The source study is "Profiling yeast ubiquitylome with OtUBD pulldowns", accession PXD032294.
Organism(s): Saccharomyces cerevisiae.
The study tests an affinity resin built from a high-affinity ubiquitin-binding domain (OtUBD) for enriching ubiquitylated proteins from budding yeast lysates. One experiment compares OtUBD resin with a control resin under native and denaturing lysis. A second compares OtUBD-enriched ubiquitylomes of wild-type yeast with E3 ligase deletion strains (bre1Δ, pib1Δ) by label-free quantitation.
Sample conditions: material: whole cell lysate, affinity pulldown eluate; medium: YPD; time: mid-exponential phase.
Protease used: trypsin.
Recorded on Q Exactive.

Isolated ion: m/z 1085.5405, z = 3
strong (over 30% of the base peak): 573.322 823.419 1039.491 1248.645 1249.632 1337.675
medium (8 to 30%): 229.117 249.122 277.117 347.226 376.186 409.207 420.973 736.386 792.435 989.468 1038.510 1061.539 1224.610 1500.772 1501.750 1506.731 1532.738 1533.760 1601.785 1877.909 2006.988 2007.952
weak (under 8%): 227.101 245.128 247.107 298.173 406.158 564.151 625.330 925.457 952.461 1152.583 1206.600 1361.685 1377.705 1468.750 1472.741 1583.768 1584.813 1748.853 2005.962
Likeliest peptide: EVFIFRPGDYIYTFEQPISQ[+0.9840]SYPESIK (secure)
Calculated monoisotopic mass: 3253.5859 Da
Intensity explained: 68%
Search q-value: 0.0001
From protein: Arrestin-related trafficking adapter 6 (ALY1, P36117)
Protein's organism: Saccharomyces cerevisiae
Neutral mass: 3253.600 Da
Stretches of unproven order: E1-V2, I4-R6, P7-D9, P23-E24, S25-K27
Peak identities:
- int PE, 227.101
- b2, 229.117
- int TF, 249.122
- int FE, 277.117
- int PIS, 298.173
- y3, 347.226
- b3, 376.186
- y5, 573.322
- y11++, 625.330
- y6, 736.386
- b6, 792.435
- y7, 823.419
- y8, 952.461
- y9, 1039.491
- b9, 1061.539
- y10, 1152.583
- b10-H2O, 1206.600
- b10, 1224.610
- y11, 1249.632
- b11, 1337.675
- y12, 1377.705
- b12, 1500.772
- y13, 1506.731
- b13-H2O, 1583.768
- b13, 1601.785
- b14, 1748.853
- b15, 1877.909
- b16, 2005.962